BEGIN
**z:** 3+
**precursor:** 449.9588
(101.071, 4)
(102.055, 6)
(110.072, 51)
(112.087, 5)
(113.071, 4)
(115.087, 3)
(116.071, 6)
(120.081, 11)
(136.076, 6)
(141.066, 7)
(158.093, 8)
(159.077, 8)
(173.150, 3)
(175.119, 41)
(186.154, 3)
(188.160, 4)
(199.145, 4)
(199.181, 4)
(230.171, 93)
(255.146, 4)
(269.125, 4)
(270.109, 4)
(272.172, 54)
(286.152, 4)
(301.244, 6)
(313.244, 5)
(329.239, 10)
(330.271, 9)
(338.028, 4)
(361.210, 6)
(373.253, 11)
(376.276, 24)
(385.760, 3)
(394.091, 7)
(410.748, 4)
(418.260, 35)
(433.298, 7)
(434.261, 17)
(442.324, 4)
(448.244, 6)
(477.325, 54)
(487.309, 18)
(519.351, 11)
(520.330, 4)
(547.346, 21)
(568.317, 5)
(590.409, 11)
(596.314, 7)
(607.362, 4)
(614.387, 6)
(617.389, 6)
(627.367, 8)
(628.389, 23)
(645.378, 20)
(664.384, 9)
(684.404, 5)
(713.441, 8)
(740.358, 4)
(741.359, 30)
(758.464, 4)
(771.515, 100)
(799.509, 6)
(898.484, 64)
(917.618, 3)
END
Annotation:
376.276	y1 +K[TMT6plex]
477.325	y2 +T
590.409	y3 +I
159.077	b2 +GT
645.378	b4 +EK[TMT6plex]
758.464	b5 +L
141.066	b2-H2O
270.109	b3-H2O
627.367	b4-H2O
102.055	immonium E
230.171	whole tag
Sequence: GTEK[TMT6plex]LITK[TMT6plex] (99%)
Calculated monoisotopic mass: 1346.8539 Da
Precursor mass error: +0.5 ppm
Share of listed intensity explained: 26%
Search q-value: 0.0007
Source protein: La-related protein 7 (LARP7, Q4G0J3)
Neutral mass: 1346.855 Da
Residues whose order the peaks leave open: G1-T2, E3-K4

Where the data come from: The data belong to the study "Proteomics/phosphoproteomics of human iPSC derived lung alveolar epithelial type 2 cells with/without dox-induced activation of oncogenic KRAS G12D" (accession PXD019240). The sample was taken from Homo sapiens. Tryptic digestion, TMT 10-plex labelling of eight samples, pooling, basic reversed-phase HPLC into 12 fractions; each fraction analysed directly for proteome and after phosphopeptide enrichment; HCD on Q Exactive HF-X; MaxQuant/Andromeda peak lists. Digestion: trypsin. The data come from Q Exactive HF-X. Fragments with a clear isotope pattern were recalculated as singly charged ions.